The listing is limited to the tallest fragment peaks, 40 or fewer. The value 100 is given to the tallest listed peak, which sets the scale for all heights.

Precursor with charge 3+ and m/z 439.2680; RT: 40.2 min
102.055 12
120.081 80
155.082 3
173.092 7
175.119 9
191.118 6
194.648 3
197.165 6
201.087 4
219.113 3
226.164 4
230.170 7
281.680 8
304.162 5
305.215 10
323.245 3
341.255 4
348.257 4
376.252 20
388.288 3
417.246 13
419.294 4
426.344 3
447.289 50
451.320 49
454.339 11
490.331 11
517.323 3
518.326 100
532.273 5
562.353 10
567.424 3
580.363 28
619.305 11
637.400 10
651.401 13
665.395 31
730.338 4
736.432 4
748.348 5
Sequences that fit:
- [TMTpro]-AAAFAEK[TMTpro] (very strong)
Modifications: a TMTpro tag on the N-terminus and a TMTpro tag on K7
Formula: C48[13C]14H100N10[15N]4O16
Calculated mass: 1314.7793 Da
Share of listed intensity explained: 82%
Bonds covered: 6 of 6
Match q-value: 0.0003
From protein: Myomesin 2 (Myom2, Q14BI5)
Position in protein: 1335-1341
Taxon: Mus musculus
Order not fixed by the main ion series: none
Explained peaks:
102.055 12 Imm-E
120.081 80 Imm-F
155.082 3 none
173.092 7 internal-AE-CO
175.119 9 none
191.118 6 internal-AF-CO
194.648 3 none
197.165 6 none
201.087 4 internal-AE
219.113 3 internal-AF
226.164 4 y1++
230.170 7 none
281.680 8 y2-H2O++
304.162 5 none
305.215 10 cleaved tag
323.245 3 none
341.255 4 none
348.257 4 a1
376.252 20 b1
388.288 3 none
417.246 13 none
419.294 4 a2
426.344 3 none
447.289 50 b2
451.320 49 y1
454.339 11 none
490.331 11 a3
517.323 3 none
518.326 100 b3
532.273 5 none
562.353 10 y2-H2O
567.424 3 none
580.363 28 y2
619.305 11 none
637.400 10 a4
651.401 13 y3
665.395 31 b4
730.338 4 none
736.432 4 b5
748.348 5 none

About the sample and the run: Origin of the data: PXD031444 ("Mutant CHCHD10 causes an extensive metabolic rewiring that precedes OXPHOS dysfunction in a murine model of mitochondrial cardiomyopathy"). Sample: Mus musculus. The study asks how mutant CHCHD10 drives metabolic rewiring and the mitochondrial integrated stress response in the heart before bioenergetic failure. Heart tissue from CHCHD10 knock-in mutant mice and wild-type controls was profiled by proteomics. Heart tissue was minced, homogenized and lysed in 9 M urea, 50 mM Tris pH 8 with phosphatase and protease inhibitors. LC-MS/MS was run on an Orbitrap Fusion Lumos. Recorded for this sample: material: heart. The peptides come from proteins digested with trypsin. Spectra were acquired by HCD fragmentation; the instrument was Orbitrap Fusion Lumos.